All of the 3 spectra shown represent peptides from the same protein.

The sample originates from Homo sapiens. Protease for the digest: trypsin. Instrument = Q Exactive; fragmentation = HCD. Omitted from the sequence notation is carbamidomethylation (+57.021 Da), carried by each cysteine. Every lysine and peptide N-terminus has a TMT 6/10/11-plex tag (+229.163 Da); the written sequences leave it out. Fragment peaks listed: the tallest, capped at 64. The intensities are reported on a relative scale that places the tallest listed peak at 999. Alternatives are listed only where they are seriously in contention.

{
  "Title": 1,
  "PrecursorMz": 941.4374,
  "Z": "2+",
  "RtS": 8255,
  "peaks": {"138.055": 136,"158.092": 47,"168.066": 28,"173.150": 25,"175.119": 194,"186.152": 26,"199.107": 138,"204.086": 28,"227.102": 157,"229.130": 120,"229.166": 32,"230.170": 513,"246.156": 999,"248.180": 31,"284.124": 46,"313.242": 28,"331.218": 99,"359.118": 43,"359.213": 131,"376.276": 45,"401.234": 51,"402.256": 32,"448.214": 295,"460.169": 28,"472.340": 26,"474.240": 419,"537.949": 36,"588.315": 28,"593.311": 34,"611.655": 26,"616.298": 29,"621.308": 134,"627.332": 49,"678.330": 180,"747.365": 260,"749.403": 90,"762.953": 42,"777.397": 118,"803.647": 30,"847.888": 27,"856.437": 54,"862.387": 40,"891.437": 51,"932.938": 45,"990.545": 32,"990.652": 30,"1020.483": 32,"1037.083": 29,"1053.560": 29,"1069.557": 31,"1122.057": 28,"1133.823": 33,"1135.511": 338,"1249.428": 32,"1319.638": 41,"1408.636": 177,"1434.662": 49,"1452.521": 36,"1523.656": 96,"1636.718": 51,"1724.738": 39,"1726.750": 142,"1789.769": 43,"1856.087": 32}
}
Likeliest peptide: EDFGVNEDLADSDAR
Probability correct: 99%
Fragment ions: 246.16 = y2; 230.17 = whole tag; 474.24 = b2; 1135.51 = b8; 448.21 = y4; 747.37 = y7; 175.12 = y1; 678.33 = b4; 1408.64 = y13; 621.31 = b3; 359.21 = b1; 229.13 = y2-17; 777.40 = b5; 331.22 = a1; 1523.66 = y14; 749.40 = a5; 1636.72 = b13; 891.44 = b6; 1434.66 = b11; 158.09 = y1-17; 359.12 = int(NED); 1319.64 = b10; 862.39 = y8; 593.31 = a3; 1020.48 = b7

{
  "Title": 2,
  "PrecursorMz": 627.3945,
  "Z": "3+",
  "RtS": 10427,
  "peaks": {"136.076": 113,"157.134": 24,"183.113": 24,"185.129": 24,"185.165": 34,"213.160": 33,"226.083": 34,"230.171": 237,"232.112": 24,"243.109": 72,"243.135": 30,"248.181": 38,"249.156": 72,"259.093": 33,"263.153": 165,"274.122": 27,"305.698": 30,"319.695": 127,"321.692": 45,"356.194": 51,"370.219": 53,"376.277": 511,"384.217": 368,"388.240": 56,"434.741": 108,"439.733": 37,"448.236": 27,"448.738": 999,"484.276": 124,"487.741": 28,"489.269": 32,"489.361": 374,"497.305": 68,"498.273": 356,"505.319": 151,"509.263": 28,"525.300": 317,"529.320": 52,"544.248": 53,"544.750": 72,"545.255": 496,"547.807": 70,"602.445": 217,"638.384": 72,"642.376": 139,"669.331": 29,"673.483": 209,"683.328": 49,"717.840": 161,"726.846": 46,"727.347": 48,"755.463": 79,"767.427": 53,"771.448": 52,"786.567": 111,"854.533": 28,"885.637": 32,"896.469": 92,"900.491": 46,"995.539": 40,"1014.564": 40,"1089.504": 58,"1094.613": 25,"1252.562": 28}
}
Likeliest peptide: TGHLEEVVLALLK
Probability correct: 99%
Fragment ions: 448.74 = b6^2; 376.28 = y1; 489.36 = y2; 384.22 = b5^2; 498.27 = b7^2; 525.30 = b3; 230.17 = whole tag; 602.45 = y3; 673.48 = y4; 263.15 = b3^2; 319.70 = b4^2; 786.57 = y5; 896.47 = b6; 638.38 = b4; 547.81 = b8^2; 497.31 = a3; 388.24 = b2; 767.43 = b5; 995.54 = b7; 439.73 = b6-18^2; 185.17 = int(VL-28); 259.09 = int(EE); 213.16 = int(VL); 489.27 = b7-18^2; 885.64 = y6; 243.14 = int(LE); 1094.61 = b8; 185.13 = int(LA); 157.13 = int(LA-28)

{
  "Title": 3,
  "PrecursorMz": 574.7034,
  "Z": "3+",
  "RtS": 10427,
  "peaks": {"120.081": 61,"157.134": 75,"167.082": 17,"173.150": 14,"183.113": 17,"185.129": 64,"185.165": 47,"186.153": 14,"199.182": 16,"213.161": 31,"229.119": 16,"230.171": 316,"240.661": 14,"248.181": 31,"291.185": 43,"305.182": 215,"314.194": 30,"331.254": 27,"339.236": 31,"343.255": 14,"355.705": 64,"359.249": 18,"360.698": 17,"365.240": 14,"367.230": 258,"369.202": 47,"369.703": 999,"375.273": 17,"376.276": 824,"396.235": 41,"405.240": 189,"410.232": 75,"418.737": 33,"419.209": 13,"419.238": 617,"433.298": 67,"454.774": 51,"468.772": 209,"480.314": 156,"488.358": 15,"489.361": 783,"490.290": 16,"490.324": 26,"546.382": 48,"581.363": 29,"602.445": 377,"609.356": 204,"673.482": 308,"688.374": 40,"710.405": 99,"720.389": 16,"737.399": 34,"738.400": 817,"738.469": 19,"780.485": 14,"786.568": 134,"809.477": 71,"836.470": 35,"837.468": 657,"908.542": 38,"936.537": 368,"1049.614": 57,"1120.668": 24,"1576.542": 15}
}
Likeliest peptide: HLEEVVLALLK
Probability correct: 99%
Fragment ions: 369.70 = b4^2; 376.28 = y1; 738.40 = b4; 489.36 = y2; 837.47 = b5; 419.24 = b5^2; 602.45 = y3; 936.54 = b6; 230.17 = whole tag; 673.48 = y4; 367.23 = b1; 305.18 = b3^2; 468.77 = b6^2; 609.36 = b3; 480.31 = b2; 786.57 = y5; 710.41 = a4; 157.13 = int(LA-28); 410.23 = b5-18^2; 809.48 = a5; 185.13 = int(LA); 1049.61 = b7; 185.17 = int(VL-28); 908.54 = a6; 213.16 = int(VL); 339.24 = a1; 581.36 = a3; 1120.67 = b8; 359.25 = y1-17; 360.70 = b4-18^2; 229.12 = int(EV); 720.39 = b4-18; 240.66 = b2^2

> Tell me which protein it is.
Annexin A1 (ANXA1, P04083).

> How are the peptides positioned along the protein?
TGHLEEVVLALLK (101-113), HLEEVVLALLK (103-113), EDFGVNEDLADSDAR (190-204).

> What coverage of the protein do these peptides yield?
The sequence coverage is 28 of 346 residues, equal to 8%.